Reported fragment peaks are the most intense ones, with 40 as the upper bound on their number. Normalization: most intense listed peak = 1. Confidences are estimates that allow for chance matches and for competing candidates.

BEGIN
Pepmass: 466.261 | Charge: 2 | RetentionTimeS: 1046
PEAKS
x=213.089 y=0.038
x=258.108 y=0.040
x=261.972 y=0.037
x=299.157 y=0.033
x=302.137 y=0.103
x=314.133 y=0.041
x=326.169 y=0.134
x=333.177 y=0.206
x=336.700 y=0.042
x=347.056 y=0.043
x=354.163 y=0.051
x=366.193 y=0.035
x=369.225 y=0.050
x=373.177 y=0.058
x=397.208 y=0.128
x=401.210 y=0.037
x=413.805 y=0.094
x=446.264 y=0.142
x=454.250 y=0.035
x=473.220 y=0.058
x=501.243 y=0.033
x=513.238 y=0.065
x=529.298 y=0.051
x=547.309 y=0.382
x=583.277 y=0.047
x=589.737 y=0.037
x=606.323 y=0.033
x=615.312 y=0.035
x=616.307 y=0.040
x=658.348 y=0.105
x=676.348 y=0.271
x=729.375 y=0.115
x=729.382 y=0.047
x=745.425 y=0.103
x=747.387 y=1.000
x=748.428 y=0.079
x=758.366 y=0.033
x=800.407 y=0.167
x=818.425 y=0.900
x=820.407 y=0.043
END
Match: LAAETLEGK (0.99)
Mods: none; Theoretical neutral mass: 930.5022 Da; Matched intensity: 69%; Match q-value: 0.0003; Source protein: tRNA uridine 5-carboxymethylaminomethyl modification enzyme MnmG (mnmG, Q57AJ7); Position in protein: 625-633; Species: Brucella abortus; Stretches of unproven order: E7-K9
Interpreted peaks:
302.137: int(AET)
333.177: y3
446.264: y4
529.298: y5-H2O
547.309: y5
658.348: y6-H2O
676.348: y6
729.375: y7-H2O
747.387: y7
800.407: y8-H2O
818.425: y8

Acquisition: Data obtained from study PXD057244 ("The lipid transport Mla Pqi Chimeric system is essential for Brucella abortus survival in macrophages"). Organism of origin: Brucella abortus. The sample: material: cell lysate; extract: Strep-tag affinity pull-down of MpcA (MagStrep XT beads). Proteins were subjected to digestion with trypsin. Instrument: timsTOF Pro.